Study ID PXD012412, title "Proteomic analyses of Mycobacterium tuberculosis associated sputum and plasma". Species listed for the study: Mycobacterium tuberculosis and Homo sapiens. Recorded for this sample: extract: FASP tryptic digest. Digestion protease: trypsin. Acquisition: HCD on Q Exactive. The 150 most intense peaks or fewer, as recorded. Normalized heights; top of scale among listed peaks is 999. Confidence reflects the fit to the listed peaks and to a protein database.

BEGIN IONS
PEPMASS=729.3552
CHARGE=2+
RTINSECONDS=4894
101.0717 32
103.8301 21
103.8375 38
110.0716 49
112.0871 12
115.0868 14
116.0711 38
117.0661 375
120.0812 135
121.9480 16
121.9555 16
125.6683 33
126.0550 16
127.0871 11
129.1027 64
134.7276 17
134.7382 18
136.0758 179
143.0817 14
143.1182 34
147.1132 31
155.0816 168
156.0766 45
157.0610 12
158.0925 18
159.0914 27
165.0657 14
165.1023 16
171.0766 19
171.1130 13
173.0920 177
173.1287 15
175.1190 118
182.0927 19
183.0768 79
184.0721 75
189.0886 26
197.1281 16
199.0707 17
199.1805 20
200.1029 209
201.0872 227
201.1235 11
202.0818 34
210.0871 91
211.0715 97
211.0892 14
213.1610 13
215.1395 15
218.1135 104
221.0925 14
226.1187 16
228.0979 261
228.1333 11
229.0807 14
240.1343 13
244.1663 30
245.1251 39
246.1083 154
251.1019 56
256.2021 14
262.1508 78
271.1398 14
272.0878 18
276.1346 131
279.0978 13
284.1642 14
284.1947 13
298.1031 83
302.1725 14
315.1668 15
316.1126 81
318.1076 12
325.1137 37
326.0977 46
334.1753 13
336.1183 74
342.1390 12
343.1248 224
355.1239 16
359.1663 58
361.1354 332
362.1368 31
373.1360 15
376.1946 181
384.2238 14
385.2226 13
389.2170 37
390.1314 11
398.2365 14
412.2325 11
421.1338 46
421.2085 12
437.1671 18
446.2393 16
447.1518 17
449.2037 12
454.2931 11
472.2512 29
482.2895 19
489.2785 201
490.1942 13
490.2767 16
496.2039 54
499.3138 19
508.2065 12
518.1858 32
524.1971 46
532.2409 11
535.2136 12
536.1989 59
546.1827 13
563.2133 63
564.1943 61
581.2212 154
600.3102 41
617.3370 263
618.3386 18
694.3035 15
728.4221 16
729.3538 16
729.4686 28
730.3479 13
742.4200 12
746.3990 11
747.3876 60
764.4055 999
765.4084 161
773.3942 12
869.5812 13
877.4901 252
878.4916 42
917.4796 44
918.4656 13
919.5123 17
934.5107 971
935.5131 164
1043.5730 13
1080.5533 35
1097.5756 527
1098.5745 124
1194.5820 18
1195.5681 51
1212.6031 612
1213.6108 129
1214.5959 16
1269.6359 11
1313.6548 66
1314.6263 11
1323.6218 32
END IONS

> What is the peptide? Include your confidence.
(cam)-STDYGIFQINSR (confidence 0.85)

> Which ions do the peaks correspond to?
175.12 = y1 | 262.15 = y2 | 376.19 = y3 | 489.28 = y4 | 617.34 = y5 | 764.41 = y6 | 877.49 = y7 | 934.51 = y8 | 1097.58 = y9 | 1212.60 = y10 | 1313.65 = y11 | 246.11 = b2 | 361.14 = b3 | 524.20 = b4 | 581.22 = b5 | 694.30 = b6 | 158.09 = y1-NH3 | 245.13 = y2-NH3 | 359.17 = y3-NH3 | 472.25 = y4-NH3 | 600.31 = y5-NH3 | 746.40 = y6-H2O | 917.48 = y8-NH3 | 1080.55 = y9-NH3 | 1194.58 = y10-H2O | 1195.57 = y10-NH3 | 228.10 = b2-H2O | 343.12 = b3-H2O | 563.21 = b5-H2O | 117.07 = a1 | 218.11 = a2 | 496.20 = a4 | 729.35 = prec++ | 143.12 = int. GI-CO | 171.11 = int. GI | 184.07 = int. NS-H2O | 202.08 = int. NS | 221.09 = int. YG | 228.13 = int. IN | 251.10 = int. DY-CO | 276.13 = int. FQ | 279.10 = int. DY | 315.17 = int. INS | 334.18 = int. YGI | 336.12 = int. DYG | 389.22 = int. IFQ | 437.17 = int. TDYG | 446.24 = int. GIFQ | 449.20 = int. DYGI | 101.07 = imm Q | 112.09 = imm R-NH3 | 120.08 = imm F | 136.08 = imm Y | 362.14 = b3 isotope | 618.34 = y5 isotope | 765.41 = y6 isotope | 878.49 = y7 isotope | 935.51 = y8 isotope | 1098.57 = y9 isotope | 1213.61 = y10 isotope